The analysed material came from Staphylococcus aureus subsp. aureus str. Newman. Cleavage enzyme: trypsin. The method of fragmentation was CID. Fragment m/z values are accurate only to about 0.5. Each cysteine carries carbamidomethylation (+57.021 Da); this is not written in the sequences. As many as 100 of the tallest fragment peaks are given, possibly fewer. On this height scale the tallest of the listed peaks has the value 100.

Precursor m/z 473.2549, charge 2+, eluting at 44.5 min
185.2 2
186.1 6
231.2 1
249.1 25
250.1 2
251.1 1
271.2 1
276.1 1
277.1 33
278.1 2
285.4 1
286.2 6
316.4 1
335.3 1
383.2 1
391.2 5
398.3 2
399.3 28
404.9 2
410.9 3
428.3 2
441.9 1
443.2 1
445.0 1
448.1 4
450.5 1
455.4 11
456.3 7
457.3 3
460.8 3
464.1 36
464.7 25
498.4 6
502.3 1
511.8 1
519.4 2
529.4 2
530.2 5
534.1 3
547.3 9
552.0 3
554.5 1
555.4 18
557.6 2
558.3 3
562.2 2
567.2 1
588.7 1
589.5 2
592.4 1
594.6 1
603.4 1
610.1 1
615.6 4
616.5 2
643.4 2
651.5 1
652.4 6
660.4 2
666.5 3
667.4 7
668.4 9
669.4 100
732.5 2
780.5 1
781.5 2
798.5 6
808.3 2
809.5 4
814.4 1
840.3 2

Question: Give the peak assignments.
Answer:
m/z 185.2: y1
m/z 286.2: y2
m/z 399.3: y3
m/z 498.4: y4
m/z 555.4: y5
m/z 669.4: y6
m/z 798.5: y7
m/z 277.1: b2
m/z 391.2: b3
m/z 448.1: b4
m/z 547.3: b5
m/z 652.4: y6-NH3
m/z 530.2: b5-NH3
m/z 643.4: b6-NH3
m/z 249.1: a2
m/z 464.1: parent-H2O 2+

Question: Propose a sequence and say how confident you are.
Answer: {"FENGVITR(+10)": 0.99}

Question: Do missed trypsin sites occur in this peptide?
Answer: None were missed.

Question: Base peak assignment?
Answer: The peak at m/z 669.4 is assigned to y6, which represents the last 6 residues (NGVITR), charge 1+.

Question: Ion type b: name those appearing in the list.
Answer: b2, b3, b4 and b5.